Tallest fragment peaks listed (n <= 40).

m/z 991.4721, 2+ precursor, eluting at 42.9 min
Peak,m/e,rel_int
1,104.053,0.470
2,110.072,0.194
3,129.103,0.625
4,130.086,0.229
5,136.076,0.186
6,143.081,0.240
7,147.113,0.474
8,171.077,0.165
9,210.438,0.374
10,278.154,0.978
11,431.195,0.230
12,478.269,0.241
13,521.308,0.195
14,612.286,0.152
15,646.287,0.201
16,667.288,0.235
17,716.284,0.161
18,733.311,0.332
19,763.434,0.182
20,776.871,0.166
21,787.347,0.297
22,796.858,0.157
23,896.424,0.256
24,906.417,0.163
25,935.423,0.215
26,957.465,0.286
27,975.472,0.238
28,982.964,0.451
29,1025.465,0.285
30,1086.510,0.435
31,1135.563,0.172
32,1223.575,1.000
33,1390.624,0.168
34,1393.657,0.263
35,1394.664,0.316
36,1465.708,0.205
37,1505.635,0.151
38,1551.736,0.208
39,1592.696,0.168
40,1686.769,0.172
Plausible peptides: {"LGMESAGIHETTYNSIMK": 0.99}
Chemical formula: C84H136N22O29S2
Monoisotopic mass: 1980.9285 Da
Mass error: +0.6 ppm
Explained intensity: 71%
Protein: Actin, cytoplasmic-like (LOC116305986, A0A6P8IXP3)
Location: 268-285
Neutral mass: 1980.930 Da
Cleavage: one end was not made by the enzyme
Order not shown by the fragments: L1-G2, M3-E4, S5-A6, T11-Y13, S15-I16
Peak labels:
y1+ +K 147.113
y2+ +M 278.154
y4+ +SI 478.269
y8+ 957.465
y9+ +E 1086.510
y10+ +H 1223.575
y10++ 612.286
y12+ +GI 1393.657
y14+ +SA 1551.736
y16++ +ME 906.417
b4+ 431.195
b7+ +SAG 646.287
b9+ +IH 896.424
b10+ +E 1025.465
b13+ +TTY 1390.624
y1-H2O+ 129.103
y1-NH3+ 130.086
b15-H2O++ 787.347
b16-H2O+ 1686.769
prec-NH3++ 982.964
imm. M 104.053
imm. H 110.072
imm. Y 136.076
y12+ M+1 1394.664

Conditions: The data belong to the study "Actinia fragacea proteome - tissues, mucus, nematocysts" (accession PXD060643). This sample is of Actinia fragacea origin. The sample: extract: SDT buffer protein extract, trypsin digest. Digested with trypsin. MS/MS on Q Exactive HF, fragmentation by HCD.